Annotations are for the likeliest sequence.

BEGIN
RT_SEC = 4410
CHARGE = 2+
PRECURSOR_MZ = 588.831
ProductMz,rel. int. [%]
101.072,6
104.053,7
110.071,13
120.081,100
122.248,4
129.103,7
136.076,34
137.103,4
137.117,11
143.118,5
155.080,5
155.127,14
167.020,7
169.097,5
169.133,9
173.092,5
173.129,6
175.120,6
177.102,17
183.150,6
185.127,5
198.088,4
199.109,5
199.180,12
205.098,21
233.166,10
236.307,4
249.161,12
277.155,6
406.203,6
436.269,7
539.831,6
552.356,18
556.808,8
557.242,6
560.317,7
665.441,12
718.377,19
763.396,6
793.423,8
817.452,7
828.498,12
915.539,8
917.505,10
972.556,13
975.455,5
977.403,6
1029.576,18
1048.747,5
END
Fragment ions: 155.127 y1, 552.356 y5, 665.441 y6, 828.498 y7, 915.539 y8, 972.556 y9, 1029.576 y10, 205.098 b2, 137.117 y1-H2O, 436.269 y4-NH3, 177.102 a2, 249.161 internal-YI-CO, 277.155 internal-YI, 101.072 Q immonium, 120.081 F immonium, 136.076 Y immonium
Top candidate: FGGSYIVQGLK[Label:13C(6)15N(2)] 0.99
Intensity explained: 57% | Bonds covered: 7 of 10 | Protein match: Protein timeless homolog (TIMELESS, Q9UNS1) | Species: Homo sapiens | Precursor neutral mass: 1175.647 Da

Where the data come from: Organism of origin: Homo sapiens. The sample: strain: SNU-1; material: cells; health: stomach cancer; fraction: fraction 7. The protease used was trypsin. Fragmentation was carried out by HCD, with Q Exactive as the instrument.